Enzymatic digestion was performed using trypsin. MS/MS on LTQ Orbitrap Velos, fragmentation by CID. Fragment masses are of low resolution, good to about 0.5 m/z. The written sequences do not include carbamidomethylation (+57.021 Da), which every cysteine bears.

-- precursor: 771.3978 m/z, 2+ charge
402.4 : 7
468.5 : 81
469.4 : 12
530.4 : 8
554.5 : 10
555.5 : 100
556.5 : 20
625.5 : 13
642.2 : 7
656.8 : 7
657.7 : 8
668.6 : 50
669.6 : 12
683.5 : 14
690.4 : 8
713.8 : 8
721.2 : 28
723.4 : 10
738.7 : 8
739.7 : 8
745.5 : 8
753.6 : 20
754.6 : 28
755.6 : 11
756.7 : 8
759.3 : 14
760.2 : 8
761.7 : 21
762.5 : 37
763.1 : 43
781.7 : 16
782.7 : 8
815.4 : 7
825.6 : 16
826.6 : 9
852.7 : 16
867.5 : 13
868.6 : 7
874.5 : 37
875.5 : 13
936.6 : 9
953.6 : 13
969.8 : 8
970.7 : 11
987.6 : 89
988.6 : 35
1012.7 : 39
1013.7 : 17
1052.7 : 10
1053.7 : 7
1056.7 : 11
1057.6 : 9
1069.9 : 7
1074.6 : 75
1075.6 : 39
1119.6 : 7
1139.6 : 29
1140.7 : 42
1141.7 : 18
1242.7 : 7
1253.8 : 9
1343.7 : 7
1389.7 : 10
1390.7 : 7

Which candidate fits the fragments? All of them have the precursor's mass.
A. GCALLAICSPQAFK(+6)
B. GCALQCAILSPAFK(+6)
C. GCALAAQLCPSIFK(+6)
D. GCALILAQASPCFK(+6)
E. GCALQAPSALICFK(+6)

Pick B, GCALQCAILSPAFK(+6). A count of matched b and y ions gives 6 for A, 17 for B, 6 for C, 5 for D and 8 for E.

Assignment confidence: 99%
Marked peaks: 555.5 y5, 987.6 b9, 468.5 y4, 1074.6 b10, 668.6 y6, 1140.7 y10, 1075.6 b10 13C, 1012.7 y9, 762.5 p-18(2+), 874.5 b8, 988.6 b9 13C, 556.5 y5 13C, 1141.7 y10 13C, 1013.7 y9 13C, 781.7 y7, 852.7 y8, 875.5 b8 13C, 669.6 y6 13C, 469.4 y4 13C, 1056.7 b10-18, 970.7 b9-17, 1389.7 b13, 1253.8 y11, 690.4 b6, 782.7 y7 13C, 530.4 b5, 402.4 b4, 1390.7 b13 13C, 1242.7 b12